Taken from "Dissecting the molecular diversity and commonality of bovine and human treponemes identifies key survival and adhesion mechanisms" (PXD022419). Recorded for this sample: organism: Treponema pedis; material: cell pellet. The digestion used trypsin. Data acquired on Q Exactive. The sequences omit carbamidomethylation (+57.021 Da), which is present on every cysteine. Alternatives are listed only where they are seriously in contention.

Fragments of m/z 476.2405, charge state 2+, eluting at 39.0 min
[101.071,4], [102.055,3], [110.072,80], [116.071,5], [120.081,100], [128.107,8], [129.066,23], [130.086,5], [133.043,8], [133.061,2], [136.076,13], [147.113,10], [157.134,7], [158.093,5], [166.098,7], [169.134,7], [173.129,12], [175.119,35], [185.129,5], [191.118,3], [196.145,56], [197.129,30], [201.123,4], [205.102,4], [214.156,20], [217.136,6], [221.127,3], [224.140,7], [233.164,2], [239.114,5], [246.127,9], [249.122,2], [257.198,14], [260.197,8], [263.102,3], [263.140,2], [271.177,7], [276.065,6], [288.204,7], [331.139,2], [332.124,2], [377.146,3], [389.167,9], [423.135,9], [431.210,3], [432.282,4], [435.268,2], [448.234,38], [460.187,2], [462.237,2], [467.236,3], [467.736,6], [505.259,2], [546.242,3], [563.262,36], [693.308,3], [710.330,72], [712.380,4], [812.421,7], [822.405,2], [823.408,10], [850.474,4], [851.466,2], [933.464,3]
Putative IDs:
- QIFDCIR, probability 0.99
Monoisotopic mass: 950.4644 Da
Mass error: +2.2 ppm
Bonds covered: 6 of 6
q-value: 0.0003
Protein: (Fe-S)-binding protein (TPE_1245, S5ZU81)
Order not fixed by the main ion series: none
Fragment matches: 101.071 a(1) | 120.081 immonium F | 133.043 immonium C(cam) | 158.093 y(1)-17 | 175.119 y(1) | 214.156 a(2) | 224.140 b(2)-18 | 263.102 int FD | 271.177 y(2)-17 | 276.065 int DC | 288.204 y(2) | 423.135 int FDC | 431.210 y(3)-17 | 448.234 y(3) | 467.236 parent-18^2 | 563.262 y(4) | 693.308 y(5)-17 | 710.330 y(5) | 823.408 y(6)